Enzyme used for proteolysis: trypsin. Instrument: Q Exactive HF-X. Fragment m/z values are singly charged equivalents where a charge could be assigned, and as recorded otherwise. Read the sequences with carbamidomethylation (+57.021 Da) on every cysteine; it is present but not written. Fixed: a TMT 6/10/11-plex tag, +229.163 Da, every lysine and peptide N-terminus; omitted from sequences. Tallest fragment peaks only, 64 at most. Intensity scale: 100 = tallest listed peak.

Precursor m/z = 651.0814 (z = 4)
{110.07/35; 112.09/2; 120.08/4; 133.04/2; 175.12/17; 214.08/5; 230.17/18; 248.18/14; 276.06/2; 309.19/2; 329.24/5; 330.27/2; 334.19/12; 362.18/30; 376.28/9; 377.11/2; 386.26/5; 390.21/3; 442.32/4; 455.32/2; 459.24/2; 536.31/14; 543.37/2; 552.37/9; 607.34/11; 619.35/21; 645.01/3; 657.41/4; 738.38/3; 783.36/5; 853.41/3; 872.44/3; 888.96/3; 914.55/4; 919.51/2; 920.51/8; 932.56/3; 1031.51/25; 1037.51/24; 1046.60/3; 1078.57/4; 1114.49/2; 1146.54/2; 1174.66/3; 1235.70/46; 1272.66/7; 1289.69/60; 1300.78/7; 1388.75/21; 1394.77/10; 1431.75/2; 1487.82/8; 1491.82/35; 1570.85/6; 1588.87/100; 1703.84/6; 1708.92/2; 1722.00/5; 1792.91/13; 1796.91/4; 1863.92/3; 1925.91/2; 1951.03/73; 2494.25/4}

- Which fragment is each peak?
  y(1) +K: 376.28
y(2) +C: 536.31
y(3) +A: 607.34
y(4) +M: 738.38
y(5) +D: 853.41
y(7) +TC: 1114.49
b(5): 932.56
b(6) +N: 1046.60
b(7) +Q: 1174.66
b(8) +D: 1289.69
b(9) +V: 1388.75
b(10) +V: 1487.82
b(11) +T: 1588.87
b(13) +CD: 1863.92
b(5)-H2O: 914.55
b(8)-NH3: 1272.66
b(11)-H2O: 1570.85
internal-TCD: 377.11
imm. C(cam): 133.04
intact tag: 230.17

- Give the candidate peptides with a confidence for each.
  #1 KGSSNNQDVVTCDMACK	confident